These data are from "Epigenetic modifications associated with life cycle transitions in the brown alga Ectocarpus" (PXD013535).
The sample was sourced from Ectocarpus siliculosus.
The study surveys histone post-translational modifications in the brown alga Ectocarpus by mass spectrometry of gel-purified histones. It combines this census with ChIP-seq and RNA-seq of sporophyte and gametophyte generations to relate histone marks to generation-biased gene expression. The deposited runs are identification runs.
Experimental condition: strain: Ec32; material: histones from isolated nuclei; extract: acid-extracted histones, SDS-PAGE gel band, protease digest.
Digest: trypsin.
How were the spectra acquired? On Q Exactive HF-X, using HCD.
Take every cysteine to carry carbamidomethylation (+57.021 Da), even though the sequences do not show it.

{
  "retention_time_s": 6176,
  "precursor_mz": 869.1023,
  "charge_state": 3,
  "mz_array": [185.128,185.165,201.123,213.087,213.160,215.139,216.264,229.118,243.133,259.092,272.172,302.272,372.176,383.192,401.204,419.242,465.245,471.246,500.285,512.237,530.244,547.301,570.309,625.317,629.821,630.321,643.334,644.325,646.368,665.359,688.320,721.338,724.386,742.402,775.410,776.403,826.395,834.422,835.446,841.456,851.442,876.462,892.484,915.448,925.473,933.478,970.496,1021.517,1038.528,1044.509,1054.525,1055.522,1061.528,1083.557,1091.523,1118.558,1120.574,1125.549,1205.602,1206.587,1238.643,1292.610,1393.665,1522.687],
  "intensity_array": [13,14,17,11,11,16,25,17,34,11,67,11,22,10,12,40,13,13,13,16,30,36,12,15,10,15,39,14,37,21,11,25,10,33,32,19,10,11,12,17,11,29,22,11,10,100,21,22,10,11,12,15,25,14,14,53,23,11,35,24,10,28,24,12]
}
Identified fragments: 272.17 -> y2+ +PR, 419.24 -> y3+ +F, 547.30 -> y4+ +Q, 646.37 -> y5+ +V, 775.41 -> y6+ +E, 876.46 -> y7+ +T, 933.48 -> y8+ +G, 1061.53 -> y9+ +Q, 1118.56 -> y10+ +G, 1205.60 -> y11+ +S, 1292.61 -> y12+ +S, 1393.67 -> y13+ +T, 1522.69 -> y14+ +E, 1038.53 -> y19++, 401.20 -> b4+, 530.24 -> b5+ +E, 643.33 -> b6+ +L, 742.40 -> b7+ +V, 841.46 -> b8+ +V, 970.50 -> b9+ +E, 1044.51 -> y9-NH3+, 688.32 -> y13-H2O++, 383.19 -> b4-H2O+, 512.24 -> b5-H2O+, 625.32 -> b6-H2O+, 724.39 -> b7-H2O+, 185.13 -> int. AI, 185.17 -> int. LV-CO, 201.12 -> int. VE-CO, 213.16 -> int. LV, 215.14 -> int. IE-CO, 229.12 -> int. VE, 243.13 -> int. IE, 259.09 -> int. EE, 372.18 -> int. IEE, 471.25 -> int. EELV
Best hit: SAIEELVVELETSSGQGTEVQFPR [0.99]
Mods: none | Calculated monoisotopic mass: 2604.2919 Da | Intensity explained: 69% | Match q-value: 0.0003